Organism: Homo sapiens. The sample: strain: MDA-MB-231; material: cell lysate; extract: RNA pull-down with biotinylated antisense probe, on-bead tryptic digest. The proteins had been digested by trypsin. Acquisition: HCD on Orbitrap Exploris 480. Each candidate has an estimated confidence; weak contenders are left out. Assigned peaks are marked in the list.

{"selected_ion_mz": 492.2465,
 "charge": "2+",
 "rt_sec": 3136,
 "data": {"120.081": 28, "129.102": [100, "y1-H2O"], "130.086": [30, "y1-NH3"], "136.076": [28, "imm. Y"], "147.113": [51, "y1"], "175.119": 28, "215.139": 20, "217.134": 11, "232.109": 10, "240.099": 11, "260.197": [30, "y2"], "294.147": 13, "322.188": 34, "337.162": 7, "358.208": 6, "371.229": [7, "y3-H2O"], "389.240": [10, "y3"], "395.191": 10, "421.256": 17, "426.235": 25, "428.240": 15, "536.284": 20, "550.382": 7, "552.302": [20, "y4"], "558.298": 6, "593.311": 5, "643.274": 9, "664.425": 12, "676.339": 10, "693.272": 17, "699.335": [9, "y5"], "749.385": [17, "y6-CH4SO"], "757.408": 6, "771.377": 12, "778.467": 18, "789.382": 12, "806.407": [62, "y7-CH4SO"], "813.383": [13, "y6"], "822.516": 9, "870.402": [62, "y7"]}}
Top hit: LGNM(ox)YELK
Confidence: confident
PTMs: oxidation on M4 | Chemical formula: C43H70N10O14S | Error: -0.9 ppm | Explained intensity: 54% | Backbone bonds with an ion: 7 of 7 | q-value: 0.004 | Taxon: Homo sapiens | Neutral mass: 982.478 Da